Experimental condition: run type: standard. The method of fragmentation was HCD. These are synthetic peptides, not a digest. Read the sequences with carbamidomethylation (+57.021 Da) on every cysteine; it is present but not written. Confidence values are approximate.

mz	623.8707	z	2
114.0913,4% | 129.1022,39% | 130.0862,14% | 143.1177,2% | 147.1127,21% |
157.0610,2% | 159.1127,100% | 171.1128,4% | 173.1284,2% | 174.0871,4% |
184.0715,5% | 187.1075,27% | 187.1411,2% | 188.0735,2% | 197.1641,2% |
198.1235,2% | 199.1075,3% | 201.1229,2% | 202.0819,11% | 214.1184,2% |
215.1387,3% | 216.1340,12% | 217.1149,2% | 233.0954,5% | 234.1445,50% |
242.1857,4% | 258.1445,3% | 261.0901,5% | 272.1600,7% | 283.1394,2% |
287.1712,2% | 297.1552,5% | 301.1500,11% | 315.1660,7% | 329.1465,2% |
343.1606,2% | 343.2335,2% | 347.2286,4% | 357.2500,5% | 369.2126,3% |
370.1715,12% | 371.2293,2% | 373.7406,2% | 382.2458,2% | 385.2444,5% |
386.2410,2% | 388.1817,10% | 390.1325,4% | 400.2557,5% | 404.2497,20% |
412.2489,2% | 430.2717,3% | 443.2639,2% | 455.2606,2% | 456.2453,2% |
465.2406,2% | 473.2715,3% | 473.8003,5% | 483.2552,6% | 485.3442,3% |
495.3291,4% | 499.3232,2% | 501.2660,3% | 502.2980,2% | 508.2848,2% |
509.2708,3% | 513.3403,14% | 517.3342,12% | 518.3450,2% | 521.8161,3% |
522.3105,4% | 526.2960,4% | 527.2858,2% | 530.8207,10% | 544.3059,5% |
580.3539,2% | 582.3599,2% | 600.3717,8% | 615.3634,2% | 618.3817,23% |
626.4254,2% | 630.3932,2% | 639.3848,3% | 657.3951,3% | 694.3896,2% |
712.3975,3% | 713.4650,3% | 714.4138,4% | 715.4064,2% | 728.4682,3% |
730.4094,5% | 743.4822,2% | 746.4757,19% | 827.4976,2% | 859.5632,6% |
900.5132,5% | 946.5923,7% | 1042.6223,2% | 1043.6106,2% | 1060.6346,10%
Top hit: SVNSLKTIGISK
Probability correct: 99%
Chemical formula: C54H99N15O18
Precursor mass error: -1.9 ppm
Bonds covered: 11 of 11
Assignments:
147.1127 → y1
234.1445 → y2
347.2286 → y3
404.2497 → y4
517.3342 → y5
618.3817 → y6
746.4757 → y7
373.7406 → y7²⁺
859.5632 → y8
946.5923 → y9
473.8003 → y9²⁺
1060.6346 → y10
530.8207 → y10²⁺
580.3539 → y11²⁺
187.1075 → b2
301.1500 → b3
388.1817 → b4
501.2660 → b5
730.4094 → b7
900.5132 → b9
129.1022 → y1-H2O
130.0862 → y1-NH3
216.1340 → y2-H2O
217.1149 → y2-NH3
386.2410 → y4-H2O
499.3232 → y5-H2O
600.3717 → y6-H2O
728.4682 → y7-H2O
1042.6223 → y10-H2O
1043.6106 → y10-NH3
521.8161 → y10-H2O²⁺
522.3105 → y10-NH3²⁺
283.1394 → b3-H2O
370.1715 → b4-H2O
483.2552 → b5-H2O
712.3975 → b7-H2O
159.1127 → a2
473.2715 → a5
615.3634 → precursor-NH3²⁺
143.1177 → IG-CO internal
171.1128 → IG internal
173.1284 → SL-CO internal
174.0871 → NS-CO internal
184.0715 → NS-H2O internal
201.1229 → SL internal
202.0819 → NS internal
214.1184 → VN internal
215.1387 → TI internal
242.1857 → LK internal
258.1445 → GIS internal
272.1600 → TIG internal
297.1552 → NSL-H2O internal
315.1660 → NSL internal
343.2335 → LKT internal
371.2293 → IGIS internal
385.2444 → TIGI internal
400.2557 → KTIG internal
443.2639 → NSLK internal